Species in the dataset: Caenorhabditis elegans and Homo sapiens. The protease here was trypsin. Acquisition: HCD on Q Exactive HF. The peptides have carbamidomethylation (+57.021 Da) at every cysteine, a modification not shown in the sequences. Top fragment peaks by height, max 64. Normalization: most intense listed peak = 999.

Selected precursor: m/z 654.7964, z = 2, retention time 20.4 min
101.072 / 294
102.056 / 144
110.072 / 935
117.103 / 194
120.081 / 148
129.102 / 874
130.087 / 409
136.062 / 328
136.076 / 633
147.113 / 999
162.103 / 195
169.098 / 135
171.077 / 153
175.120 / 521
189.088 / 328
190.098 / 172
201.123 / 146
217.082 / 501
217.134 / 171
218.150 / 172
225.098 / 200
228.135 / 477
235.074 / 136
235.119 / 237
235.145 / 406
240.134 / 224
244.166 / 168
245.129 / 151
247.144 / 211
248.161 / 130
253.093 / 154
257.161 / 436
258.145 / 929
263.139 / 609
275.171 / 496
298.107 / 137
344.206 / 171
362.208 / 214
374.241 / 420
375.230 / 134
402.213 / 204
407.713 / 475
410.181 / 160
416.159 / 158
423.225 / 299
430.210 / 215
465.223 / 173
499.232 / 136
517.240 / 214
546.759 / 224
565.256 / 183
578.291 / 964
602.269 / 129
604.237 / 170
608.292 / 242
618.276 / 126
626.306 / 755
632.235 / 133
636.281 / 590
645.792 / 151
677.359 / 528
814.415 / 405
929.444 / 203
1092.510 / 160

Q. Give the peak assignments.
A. 102.06 imm(E) | 110.07 imm(H) | 136.08 imm(Y) | 175.12 y1 | 189.09 a2 | 217.08 b2 | 407.71 y7^2 | 416.16 int YDH | 465.22 y8^2 | 546.76 y9^2 | 578.29 y5 | 602.27 y10-18^2 | 604.24 a5 | 632.24 b5 | 645.79 precursor-18^2 | 677.36 y6 | 814.42 y7 | 929.44 y8 | 1092.51 y9

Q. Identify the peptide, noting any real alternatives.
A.
* SEYDHVSNTTR: 99%

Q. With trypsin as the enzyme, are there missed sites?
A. Zero.

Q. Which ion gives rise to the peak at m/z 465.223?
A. The signal at m/z 465.223 corresponds to y8^2, namely the last 8 residues (DHVSNTTR), charge 2+.

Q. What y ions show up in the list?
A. y1, y5, y6, y7, y8 and y9.